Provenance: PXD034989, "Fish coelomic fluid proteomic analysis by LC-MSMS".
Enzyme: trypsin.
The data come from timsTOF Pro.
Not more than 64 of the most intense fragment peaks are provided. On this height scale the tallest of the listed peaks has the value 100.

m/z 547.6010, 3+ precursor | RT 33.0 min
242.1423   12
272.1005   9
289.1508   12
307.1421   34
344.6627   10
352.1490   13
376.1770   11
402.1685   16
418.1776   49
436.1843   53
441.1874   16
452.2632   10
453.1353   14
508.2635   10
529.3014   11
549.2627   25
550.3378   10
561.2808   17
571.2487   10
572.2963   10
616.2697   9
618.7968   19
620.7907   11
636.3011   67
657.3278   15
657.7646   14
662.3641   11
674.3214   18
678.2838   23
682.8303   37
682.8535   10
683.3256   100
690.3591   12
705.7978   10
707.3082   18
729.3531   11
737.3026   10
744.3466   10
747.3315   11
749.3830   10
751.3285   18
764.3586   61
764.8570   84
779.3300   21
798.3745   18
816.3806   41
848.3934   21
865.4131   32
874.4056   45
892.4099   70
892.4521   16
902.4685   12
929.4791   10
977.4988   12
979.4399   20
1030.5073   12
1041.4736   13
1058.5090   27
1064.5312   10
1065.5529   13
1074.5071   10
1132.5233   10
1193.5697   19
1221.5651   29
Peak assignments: 307.1421 -> y2 +C[+57.0215]K, 436.1843 -> y3 +E, 549.2627 -> y4 +I, 636.3011 -> y5 +S, 749.3830 -> y6 +I, 561.2808 -> y9^2 +RDT, 618.7968 -> y10^2 +D, 682.8303 -> y11^2 +Q, 764.3586 -> y12^2 +Y, 892.4099 -> b7, 418.1776 -> y3-H2O, 674.3214 -> y11-NH3^2, 874.4056 -> b7-H2O, 1074.5071 -> b9-H2O, 764.8570 -> y12^2 isotope
Top hit: LYQDRDTISIEC[+57.0215]K (99%)
Formula: C69H113N19O25S; Mass error: -3.9 ppm; Explained intensity: 43%; Cleavages seen: 9 of 12; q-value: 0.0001; Protein match: Sushi domain-containing protein (A0A8D0ALH5); Location: 202-214; Measured neutral mass: 1639.781 Da; Stretches of unproven order: R5-T7, C12-K13